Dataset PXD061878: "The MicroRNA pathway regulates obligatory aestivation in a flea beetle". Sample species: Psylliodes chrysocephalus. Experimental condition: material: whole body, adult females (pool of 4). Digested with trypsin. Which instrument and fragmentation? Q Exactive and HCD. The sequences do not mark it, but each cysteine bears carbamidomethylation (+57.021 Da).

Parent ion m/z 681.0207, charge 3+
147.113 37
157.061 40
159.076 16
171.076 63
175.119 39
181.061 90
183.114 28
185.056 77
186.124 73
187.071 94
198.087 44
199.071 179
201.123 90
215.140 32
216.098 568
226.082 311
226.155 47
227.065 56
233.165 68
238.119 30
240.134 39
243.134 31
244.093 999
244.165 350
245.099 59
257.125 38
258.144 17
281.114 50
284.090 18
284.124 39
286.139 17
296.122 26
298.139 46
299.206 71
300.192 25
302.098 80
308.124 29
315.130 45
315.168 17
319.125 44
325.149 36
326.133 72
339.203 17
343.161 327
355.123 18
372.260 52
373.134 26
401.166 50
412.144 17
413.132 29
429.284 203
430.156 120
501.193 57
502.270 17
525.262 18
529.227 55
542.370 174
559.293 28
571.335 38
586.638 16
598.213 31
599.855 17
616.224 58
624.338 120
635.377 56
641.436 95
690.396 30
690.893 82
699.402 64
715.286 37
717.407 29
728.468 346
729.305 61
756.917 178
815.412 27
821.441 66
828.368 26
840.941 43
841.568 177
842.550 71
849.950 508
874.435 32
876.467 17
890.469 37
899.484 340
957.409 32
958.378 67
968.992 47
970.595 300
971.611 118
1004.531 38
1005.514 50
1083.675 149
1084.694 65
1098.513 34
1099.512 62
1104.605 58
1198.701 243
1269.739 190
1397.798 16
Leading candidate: NEVGEDQADIEISVLGKPK
Certainty: 99%
Also possible: none
Elemental formula: C87H145N23O33; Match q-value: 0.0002; Protein: non-specific serine/threonine protein kinase (PSYICH_LOCUS4557, A0A9P0CR31); Protein's organism: Psylliodes chrysocephalus; Observed mass: 2040.040 Da
Peak annotations: 147.113 -> y1 | 159.076 -> GE-CO internal | 183.114 -> IS-H2O internal | 186.124 -> GK internal | 187.071 -> GE internal | 201.123 -> IS internal | 215.140 -> IE-CO internal | 216.098 -> a2 | 226.082 -> b2-H2O | 226.155 -> y2-H2O | 227.065 -> b2-NH3 | 243.134 -> IE internal | 244.093 -> b2 | 244.165 -> y2 | 284.090 -> GED-H2O internal | 286.139 -> EVG internal | 299.206 -> LGK internal | 300.192 -> ISV internal | 302.098 -> GED internal | 315.130 -> DQA internal | 315.168 -> a3 | 325.149 -> b3-H2O | 326.133 -> b3-NH3 | 343.161 -> b3 | 355.123 -> EDQ-H2O internal | 372.260 -> y3 | 373.134 -> EDQ internal | 401.166 -> VGED internal | 429.284 -> y4 | 430.156 -> GEDQ internal | 529.227 -> b5 | 542.370 -> y5 | 599.855 -> y11++ | 635.377 -> y12++ | 641.436 -> y6 | 690.396 -> y13-H2O++ | 690.893 -> y13-NH3++ | 699.402 -> y13++ | 728.468 -> y7 | 756.917 -> y14++ | 821.441 -> y15++ | 840.941 -> y16-H2O++ | 849.950 -> y16++ | 890.469 -> y17-H2O++ | 899.484 -> y17++ | 958.378 -> b9 | 970.595 -> y9 | 1083.675 -> y10 | 1198.701 -> y11 | 1269.739 -> y12 | 1397.798 -> y13